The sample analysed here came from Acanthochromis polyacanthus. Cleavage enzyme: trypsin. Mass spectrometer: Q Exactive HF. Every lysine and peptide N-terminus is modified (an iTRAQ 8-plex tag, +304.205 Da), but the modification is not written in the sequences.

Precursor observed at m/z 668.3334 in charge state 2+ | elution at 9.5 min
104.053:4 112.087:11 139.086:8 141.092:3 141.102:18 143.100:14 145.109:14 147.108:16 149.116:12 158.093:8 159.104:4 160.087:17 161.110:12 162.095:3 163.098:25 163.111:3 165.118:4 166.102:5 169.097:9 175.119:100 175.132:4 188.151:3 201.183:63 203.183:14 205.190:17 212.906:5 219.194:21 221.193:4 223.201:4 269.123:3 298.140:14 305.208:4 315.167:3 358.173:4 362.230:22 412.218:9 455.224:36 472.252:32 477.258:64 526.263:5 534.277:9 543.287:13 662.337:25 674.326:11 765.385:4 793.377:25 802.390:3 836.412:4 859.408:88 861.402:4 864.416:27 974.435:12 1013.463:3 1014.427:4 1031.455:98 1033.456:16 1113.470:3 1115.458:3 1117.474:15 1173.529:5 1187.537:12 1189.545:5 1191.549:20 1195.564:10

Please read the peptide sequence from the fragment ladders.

The 2+ precursor ion, m/z 668.3334, has neutral mass 1334.652 Da.

y ladder as read from the C-terminus, with water plus a proton (19.018) as the base:
y1 175.119: +156.101 = R
y ion 472.252: +297.133 = an unread stretch
y ion 543.287: +71.035 = A
y ion 674.326: +131.039 = M
y ion 802.390: +128.064 = Q
y ion 859.408: +57.018 = G
y ion 974.435: +115.027 = D
Gap from the last y ion to MH+: 361.22 = G with the terminal +304.21

Reading the b ions from the N-terminus, with a proton (1.007) as the start:
b1 362.230: +361.223 = G with the terminal +304.21
b2 477.258: +115.028 = D
b3 534.277: +57.019 = G
b4 662.337: +128.060 = Q
b5 793.377: +131.040 = M
b6 864.416: +71.039 = A

Putting the steps together: GDGQMA(297.133 Da)R. This is not a full sequence.

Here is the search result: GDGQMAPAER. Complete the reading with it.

The gap of 297.133 is PAE, calculated 297.132.
Whole peptide: calculated 1334.656 Da, measured 1334.652.

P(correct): 99%
Matched peaks:
- 175.119: y1+
- 859.408: y8+
- 477.258: b2+
- 455.224: y4-NH3+
- 472.252: y4+
- 864.416: b6+
- 662.337: b4+
- 793.377: b5+
- 362.230: b1+
- 141.102: int(AP-CO)
- 298.140: int(PAE)
- 543.287: y5+
- 974.435: y9+
- 112.087: imm R-NH3
- 674.326: y6+
- 169.097: int(AP)
- 534.277: b3+
- 158.093: y1-NH3+
- 526.263: y5-NH3+
- 104.053: imm M
- 358.173: y3-NH3+
- 765.385: a5+
- 802.390: y7+